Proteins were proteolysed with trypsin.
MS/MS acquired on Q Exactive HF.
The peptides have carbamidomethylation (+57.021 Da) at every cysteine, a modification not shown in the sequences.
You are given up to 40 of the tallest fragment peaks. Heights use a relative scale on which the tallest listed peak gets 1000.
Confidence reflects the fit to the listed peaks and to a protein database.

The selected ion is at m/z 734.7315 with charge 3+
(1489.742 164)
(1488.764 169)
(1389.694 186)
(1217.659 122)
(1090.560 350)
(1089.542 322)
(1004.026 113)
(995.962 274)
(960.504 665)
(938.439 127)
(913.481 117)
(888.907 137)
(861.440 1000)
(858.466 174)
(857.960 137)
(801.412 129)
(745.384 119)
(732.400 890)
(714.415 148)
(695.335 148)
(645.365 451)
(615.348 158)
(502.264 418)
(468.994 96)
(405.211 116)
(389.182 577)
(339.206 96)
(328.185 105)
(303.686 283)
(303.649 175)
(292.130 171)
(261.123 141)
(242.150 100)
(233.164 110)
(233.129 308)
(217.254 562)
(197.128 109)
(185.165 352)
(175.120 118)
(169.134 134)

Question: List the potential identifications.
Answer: VPYQLIVGDKEVESGTVNVR
Match probability: 99%
Next best: none

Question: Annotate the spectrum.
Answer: a2 = 169.134 | y1 = 175.120 | b2 = 197.128 | int. PY-CO = 233.129 | int. QL = 242.150 | int. PY = 261.123 | int. YQ = 292.130 | int. PYQ = 389.182 | int. YQL = 405.211 | int. PYQL = 502.264 | int. PYQLI = 615.348 | y6 = 645.365 | b6 = 714.415 | y7 = 732.400 | y16 2+ = 857.960 | y16 2+ isotope = 858.466 | y8 = 861.440 | y17-NH3 2+ = 913.481 | y9 = 960.504 | y10 = 1089.542 | y11 = 1217.659 | y13 = 1389.694 | y14 = 1488.764

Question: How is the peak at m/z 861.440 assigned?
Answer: At m/z 861.440 the ion is y8, which denotes the last 8 residues (ESGTVNVR), charge 1+.

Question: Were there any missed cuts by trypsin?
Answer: Count: 1. Location: after K10.